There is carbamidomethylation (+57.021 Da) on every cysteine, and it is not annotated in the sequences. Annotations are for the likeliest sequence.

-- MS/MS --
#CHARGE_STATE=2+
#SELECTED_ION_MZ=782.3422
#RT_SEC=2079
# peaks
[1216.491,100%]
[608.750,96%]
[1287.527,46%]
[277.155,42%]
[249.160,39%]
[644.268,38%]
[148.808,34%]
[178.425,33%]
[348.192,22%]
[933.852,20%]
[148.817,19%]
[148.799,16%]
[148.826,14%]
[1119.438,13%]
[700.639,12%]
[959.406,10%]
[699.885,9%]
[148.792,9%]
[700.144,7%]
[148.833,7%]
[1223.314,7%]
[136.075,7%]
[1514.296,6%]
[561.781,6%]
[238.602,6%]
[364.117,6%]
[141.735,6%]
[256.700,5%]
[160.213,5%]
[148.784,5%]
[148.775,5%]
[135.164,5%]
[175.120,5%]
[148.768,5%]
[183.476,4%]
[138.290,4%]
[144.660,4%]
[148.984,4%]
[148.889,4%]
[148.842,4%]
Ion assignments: 136.08 = immonium Y, 249.16 = a(2), 277.16 = b(2), 348.19 = b(3), 608.75 = y(11)^2+, 644.27 = y(12)^2+, 959.41 = y(9), 1119.44 = y(10), 1216.49 = y(11), 1287.53 = y(12)
Peptide call: YIAPCSTDTEHGNV [85%]; else anything else [15%]
Elemental formula: C65H98N18O25S | Bonds covered: 4 of 13 | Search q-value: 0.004 | Protein match: Pregnancy zone protein (PZP, P20742) | Residues: 1469-1482 | Precursor neutral mass: 1562.670 Da | Peptide ends: one end was not made by the enzyme | Stretches of unproven order: Y1-I2, S6-V14

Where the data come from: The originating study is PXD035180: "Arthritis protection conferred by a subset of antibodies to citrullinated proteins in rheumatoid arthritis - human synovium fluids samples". Organism: Homo sapiens. Conditions of this sample: material: synovial fluid, immunoprecipitated; clinical group: rheumatoid arthritis. Enzyme used for proteolysis: trypsin. These are HCD spectra acquired on Orbitrap Fusion Lumos.